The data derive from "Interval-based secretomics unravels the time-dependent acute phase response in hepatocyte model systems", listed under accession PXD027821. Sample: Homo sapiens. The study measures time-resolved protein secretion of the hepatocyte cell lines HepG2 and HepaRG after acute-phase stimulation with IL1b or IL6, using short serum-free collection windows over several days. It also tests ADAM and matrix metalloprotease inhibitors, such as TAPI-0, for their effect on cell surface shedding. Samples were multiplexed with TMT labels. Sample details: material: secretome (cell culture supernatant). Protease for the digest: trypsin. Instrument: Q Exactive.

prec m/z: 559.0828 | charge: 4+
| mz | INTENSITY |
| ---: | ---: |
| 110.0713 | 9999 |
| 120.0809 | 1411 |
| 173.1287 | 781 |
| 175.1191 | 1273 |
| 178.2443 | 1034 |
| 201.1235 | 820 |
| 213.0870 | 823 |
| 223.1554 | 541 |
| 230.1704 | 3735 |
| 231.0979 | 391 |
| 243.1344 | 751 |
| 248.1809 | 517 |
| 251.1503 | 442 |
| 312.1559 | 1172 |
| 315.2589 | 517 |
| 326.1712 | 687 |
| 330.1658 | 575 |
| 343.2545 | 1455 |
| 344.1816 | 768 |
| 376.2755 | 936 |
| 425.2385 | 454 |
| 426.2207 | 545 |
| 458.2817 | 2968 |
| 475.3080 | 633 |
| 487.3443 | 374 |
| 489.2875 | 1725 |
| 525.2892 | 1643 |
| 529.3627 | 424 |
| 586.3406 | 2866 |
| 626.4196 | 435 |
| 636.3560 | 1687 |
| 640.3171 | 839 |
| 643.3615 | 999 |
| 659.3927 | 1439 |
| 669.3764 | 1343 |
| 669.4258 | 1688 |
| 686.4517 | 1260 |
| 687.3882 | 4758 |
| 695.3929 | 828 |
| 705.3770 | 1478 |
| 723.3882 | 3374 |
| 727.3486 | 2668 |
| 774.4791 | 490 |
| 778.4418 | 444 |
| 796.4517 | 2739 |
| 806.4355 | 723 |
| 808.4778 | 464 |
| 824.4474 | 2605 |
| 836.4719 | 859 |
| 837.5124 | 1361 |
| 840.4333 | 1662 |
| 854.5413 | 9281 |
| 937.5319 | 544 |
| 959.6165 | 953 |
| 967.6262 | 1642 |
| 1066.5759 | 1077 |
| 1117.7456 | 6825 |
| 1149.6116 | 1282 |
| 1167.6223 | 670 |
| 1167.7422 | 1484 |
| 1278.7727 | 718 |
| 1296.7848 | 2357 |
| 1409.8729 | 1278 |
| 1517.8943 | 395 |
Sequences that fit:
1. [TMT6plex]-LDQTHLETVIPAPGK[TMT6plex]R, probability 99%
PTMs: a TMT 6/10/11-plex tag on the N-terminus and a TMT 6/10/11-plex tag on K15
Formula: C94[13C]8H171N25[15N]2O28
Theoretical neutral mass: 2232.2996 Da
Bond coverage: 12 of 15
From protein: DNA/RNA-binding protein KIN17 (KIN, O60870)
Location: 327-342
Protein's organism: Homo sapiens
Residues whose order the peaks leave open: P11-A12, P13-K15
Peaks accounted for: immonium H = 110.0713, internal TV-CO = 173.1287, y1 = 175.1191, internal TV = 201.1235, internal ET-H2O = 213.0870, internal HL-CO = 223.1554, cleaved tag = 230.1704, internal ET = 231.0979, internal LE = 243.1344, internal HL = 251.1503, internal ETV-H2O = 312.1559, a1 = 315.2589, internal LET-H2O = 326.1712, internal ETV = 330.1658, b1 = 343.2545, internal LET = 344.1816, b2 = 458.2817, b3 = 586.3406, a4 = 659.3927, b4-H2O = 669.3764, y4-NH3 = 669.4258, y4 = 686.4517, b4 = 687.3882, a5 = 796.4517, b5-H2O = 806.4355, b5 = 824.4474, y6-NH3 = 837.5124, y6 = 854.5413, b6 = 937.5319, y7 = 967.6262, b7 = 1066.5759, b8-H2O = 1149.6116, b8 = 1167.6223, y9 = 1167.7422, y10-H2O = 1278.7727, y10 = 1296.7848, y11 = 1409.8729